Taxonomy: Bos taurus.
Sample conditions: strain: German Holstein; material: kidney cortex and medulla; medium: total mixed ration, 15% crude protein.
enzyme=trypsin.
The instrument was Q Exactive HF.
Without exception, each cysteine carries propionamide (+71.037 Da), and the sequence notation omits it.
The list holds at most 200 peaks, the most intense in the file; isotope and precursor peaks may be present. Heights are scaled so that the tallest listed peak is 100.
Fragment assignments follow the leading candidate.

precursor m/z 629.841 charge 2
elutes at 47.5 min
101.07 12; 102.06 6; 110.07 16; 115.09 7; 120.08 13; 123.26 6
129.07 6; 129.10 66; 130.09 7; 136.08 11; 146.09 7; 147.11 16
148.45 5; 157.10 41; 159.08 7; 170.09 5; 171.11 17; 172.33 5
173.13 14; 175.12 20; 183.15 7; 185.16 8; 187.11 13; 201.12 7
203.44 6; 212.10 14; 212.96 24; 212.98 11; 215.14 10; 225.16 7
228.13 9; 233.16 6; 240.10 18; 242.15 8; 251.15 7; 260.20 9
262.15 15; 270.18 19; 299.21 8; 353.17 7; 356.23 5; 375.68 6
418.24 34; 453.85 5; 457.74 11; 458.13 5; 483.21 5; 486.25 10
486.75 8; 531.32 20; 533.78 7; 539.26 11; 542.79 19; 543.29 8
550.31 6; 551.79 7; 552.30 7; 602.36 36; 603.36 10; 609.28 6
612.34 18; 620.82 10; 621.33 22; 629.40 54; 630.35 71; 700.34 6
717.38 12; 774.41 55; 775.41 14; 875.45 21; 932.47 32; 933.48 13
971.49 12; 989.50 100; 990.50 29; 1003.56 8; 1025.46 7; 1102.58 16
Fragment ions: y1 = 175.12 | y2 = 262.15 | y4 = 418.24 | y5 = 531.32 | y6 = 602.36 | y7 = 717.38 | y8 = 774.41 | y9 = 875.45 | y10 = 932.47 | y11 = 989.50 | y12 = 1102.58 | y12(2+) = 551.79 | b2 = 157.10 | b3 = 270.18 | y10-H2O(2+) = 457.74 | y11-H2O = 971.49 | y11-H2O(2+) = 486.25 | y12-H2O(2+) = 542.79 | a2 = 129.10 | int(GT) = 159.08 | int(LG) = 171.11 | int(VS) = 187.11 | int(LGG) = 228.13 | int(ALG) = 242.15 | y11-H2O(2+) 13C = 486.75 | y12-H2O(2+) 13C = 543.29 | y6 13C = 603.36 | y8 13C = 775.41 | y10 13C = 933.48 | y11 13C = 990.50
Peptide call: GVLGGTGDALGVSR [very high]
Molecular formula: C52H91N17O19
Calculated monoisotopic mass: 1257.6677 Da
Bonds covered: 11 of 13
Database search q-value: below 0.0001
Protein: Peroxisomal ATPase PEX6 (PEX6, A0AAA9S9G0)
Position in protein: 196-209
Neutral mass: 1257.667 Da